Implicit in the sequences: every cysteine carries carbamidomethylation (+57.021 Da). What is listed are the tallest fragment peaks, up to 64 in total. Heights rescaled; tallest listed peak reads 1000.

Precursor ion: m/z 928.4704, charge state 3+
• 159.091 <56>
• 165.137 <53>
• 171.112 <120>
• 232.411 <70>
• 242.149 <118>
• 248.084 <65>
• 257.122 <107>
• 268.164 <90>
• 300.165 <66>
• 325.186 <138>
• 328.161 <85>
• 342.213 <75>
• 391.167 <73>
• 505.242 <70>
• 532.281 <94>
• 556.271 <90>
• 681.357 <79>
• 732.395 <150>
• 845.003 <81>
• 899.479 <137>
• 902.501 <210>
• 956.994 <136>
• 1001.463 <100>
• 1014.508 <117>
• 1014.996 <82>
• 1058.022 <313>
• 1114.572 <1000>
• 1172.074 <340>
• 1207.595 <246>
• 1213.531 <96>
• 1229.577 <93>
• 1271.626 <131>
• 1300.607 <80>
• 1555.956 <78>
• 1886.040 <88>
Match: LGAGAADLSDDLWRLDPDAVSLTAAGGR (90%)
Theoretical neutral mass: 2782.3886 Da | Matched intensity: 68% | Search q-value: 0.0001 | Order taken from the database: L1-G2, G4-A5, L12-D16, P17-D18, A19-V20, S21-L22, T23-R28
Fragment ions: 159.09 Imm-W; 171.11 b2; 242.15 b3; 257.12 int(GAGA); 532.28 y6; 556.27 b7; 732.40 y8; 899.48 y17^2+; 902.50 y10; 956.99 y18^2+; 1014.51 y19^2+; 1058.02 y20^2+; 1114.57 y12; 1172.07 y22^2+; 1207.60 y23^2+; 1271.63 y25^2+

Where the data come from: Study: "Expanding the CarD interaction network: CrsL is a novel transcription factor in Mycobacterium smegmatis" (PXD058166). Sampled organism(s): Mycolicibacterium smegmatis. Sample conditions: material: cells; genotype: ApeB-FLAG; treatment: anhydrotetracycline induction; dose: 10 ng/mL anhydrotetracycline; time: stationary phase (24 h); medium: Middlebrook 7H9 with 0.2% glycerol and 0.05% Tween 80; extract: anti-FLAG immunoprecipitation eluate. Enzymatic digestion was performed using trypsin. Acquisition details: instrument Orbitrap Fusion Lumos, fragmentation HCD.